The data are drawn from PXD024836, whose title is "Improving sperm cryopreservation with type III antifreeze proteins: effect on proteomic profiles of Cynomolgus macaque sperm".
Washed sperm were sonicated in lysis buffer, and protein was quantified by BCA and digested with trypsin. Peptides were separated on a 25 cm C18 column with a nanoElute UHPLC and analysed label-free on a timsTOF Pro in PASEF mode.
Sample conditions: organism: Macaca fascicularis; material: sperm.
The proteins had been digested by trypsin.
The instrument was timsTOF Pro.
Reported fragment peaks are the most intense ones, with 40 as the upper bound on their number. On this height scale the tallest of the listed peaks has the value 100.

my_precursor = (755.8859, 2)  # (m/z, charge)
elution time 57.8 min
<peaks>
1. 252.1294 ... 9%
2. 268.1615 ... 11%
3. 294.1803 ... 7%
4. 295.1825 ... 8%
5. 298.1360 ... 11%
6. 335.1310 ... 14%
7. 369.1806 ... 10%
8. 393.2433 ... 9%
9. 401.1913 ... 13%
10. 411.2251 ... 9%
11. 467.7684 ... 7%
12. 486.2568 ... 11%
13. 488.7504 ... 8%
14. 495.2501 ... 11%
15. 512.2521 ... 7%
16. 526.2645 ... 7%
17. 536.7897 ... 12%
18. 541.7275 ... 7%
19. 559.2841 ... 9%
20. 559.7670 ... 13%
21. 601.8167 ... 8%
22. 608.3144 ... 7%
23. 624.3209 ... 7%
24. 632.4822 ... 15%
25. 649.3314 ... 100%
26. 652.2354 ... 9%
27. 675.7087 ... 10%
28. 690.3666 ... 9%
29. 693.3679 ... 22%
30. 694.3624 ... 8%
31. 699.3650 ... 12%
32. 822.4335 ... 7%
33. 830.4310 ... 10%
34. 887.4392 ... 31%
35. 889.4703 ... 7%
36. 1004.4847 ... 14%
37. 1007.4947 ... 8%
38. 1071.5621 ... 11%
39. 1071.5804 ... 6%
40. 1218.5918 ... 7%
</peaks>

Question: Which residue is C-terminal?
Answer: That is lysine (K).

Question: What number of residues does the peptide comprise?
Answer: Number of residues: 14.

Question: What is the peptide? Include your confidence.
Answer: GGVPEAIGHWNVFK
P(correct): 99%

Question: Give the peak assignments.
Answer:
| m/z | ion |
|---|---|
| 294.1803 | y2 |
| 298.1360 | internal-PEA |
| 393.2433 | y3 |
| 559.7670 | b11 2+ |
| 624.3209 | b7 |
| 649.3314 | y11 2+ |
| 690.3666 | y12-NH3 2+ |
| 693.3679 | y5 |
| 830.4310 | y6 |
| 887.4392 | y7 |
| 1004.4847 | b10 |
| 1071.5804 | y9 |

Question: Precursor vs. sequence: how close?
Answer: Since the calculated m/z is 755.8937, the error works out to -10.3 ppm.

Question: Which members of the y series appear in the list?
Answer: y2, y3, y5, y6, y7, y9 and y11.